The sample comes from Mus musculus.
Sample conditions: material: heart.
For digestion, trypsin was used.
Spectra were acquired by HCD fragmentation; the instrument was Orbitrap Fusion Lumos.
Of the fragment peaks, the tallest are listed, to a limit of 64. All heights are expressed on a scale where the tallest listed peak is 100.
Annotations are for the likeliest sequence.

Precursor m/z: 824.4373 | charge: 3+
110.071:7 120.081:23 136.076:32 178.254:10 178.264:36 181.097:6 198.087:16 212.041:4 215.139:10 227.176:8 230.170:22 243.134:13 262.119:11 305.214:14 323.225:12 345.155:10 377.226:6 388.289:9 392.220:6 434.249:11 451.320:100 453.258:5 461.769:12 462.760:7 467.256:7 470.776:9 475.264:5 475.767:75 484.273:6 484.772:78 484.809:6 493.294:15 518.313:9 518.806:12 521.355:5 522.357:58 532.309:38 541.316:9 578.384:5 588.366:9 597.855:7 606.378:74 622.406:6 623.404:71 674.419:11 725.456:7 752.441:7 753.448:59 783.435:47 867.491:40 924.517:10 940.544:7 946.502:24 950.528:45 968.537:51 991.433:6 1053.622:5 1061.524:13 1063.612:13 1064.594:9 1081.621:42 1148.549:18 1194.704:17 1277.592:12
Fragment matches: [(451.320, "y1+"), (606.378, "b3+"), (623.404, "y3+"), (753.448, "b4+"), (522.357, "y2+"), (968.537, "b6+"), (783.435, "y4+"), (950.528, "b6-H2O+"), (1081.621, "b7+"), (867.491, "b5+"), (136.076, "Imm-Y"), (946.502, "y5+"), (120.081, "Imm-F"), (1148.549, "y7+"), (1194.704, "b8+"), (493.294, "b2+"), (305.214, "intact tag"), (243.134, "int LE"), (1061.524, "y6+"), (1063.612, "b7-H2O+"), (1277.592, "y8+"), (262.119, "int FN"), (215.139, "int TL"), (1064.594, "b7-NH3+"), (588.366, "b3-H2O+"), (227.176, "int LL"), (940.544, "a6+"), (725.456, "a4+"), (392.220, "y4++"), (578.384, "a3+"), (1053.622, "a7+")]
Rank 1: (tmtpro)-STLFNTLLESDYC(cam)TAK(tmtpro)
Certainty: confident
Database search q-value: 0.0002
Taxon: Mus musculus
Precursor neutral mass: 2470.290 Da
Stretches of unproven order: S1-T2